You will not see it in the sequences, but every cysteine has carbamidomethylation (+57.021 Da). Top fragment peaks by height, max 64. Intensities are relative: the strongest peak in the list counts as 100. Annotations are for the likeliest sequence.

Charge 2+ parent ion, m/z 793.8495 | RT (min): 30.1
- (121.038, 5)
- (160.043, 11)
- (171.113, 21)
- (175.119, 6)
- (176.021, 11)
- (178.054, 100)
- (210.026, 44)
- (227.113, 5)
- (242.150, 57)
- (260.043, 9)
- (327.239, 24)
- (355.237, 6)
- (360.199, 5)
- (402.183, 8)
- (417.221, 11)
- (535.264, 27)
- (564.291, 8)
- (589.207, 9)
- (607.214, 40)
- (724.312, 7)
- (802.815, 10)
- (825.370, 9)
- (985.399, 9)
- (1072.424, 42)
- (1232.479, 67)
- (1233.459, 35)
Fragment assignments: 171.11 = b2, 175.12 = y1, 242.15 = b3, 327.24 = a4, 355.24 = b4, 360.20 = y3, 402.18 = internal GAIC, 417.22 = y4, 564.29 = y5, 724.31 = y6, 825.37 = y7, 985.40 = y8, 1072.42 = y9, 1232.48 = y10
Possible peptides:
1. LGAICSCTCFGGQR (99%)
Modified residues: only the fixed ones
Chemical formula: C63H103N21O21S3
Monoisotopic mass: 1585.6800 Da
Explained intensity: 48%
Backbone bonds with an ion: 11 of 13
Protein match: Fibronectin (FN1, P02751)
Protein's organism: Homo sapiens
Peptide ends: one end was not made by the enzyme

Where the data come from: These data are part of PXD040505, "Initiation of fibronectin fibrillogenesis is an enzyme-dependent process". Biological source: Homo sapiens. Proteins were digested with trypsin. How were the ions fragmented? By HCD.